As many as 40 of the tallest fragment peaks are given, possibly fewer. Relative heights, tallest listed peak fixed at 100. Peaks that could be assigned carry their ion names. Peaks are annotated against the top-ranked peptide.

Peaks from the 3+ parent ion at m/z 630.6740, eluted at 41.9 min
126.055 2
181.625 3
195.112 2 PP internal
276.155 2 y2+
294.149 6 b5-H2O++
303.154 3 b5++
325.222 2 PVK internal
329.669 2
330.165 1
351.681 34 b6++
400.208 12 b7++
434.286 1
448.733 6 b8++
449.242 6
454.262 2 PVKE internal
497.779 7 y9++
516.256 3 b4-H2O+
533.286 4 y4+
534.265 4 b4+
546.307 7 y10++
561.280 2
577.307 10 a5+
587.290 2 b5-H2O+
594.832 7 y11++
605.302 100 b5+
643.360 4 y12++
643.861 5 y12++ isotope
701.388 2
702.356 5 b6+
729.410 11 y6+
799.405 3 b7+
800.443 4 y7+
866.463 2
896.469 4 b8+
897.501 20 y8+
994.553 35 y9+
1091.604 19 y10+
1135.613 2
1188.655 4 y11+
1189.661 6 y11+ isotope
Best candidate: REFTAPPPPPAPVKEEK
Certainty: 0.99
PTMs: none
Chemical formula: C87H136N22O25
Monoisotopic mass: 1889.0047 Da
Mass error: -2.4 ppm
Bonds covered: 10 of 16

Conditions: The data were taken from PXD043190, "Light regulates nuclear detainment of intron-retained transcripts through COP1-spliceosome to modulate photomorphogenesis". Organism: Arabidopsis thaliana. Proteins were subjected to digestion with trypsin. Peptides were fragmented with HCD and the spectra were recorded on Orbitrap Fusion.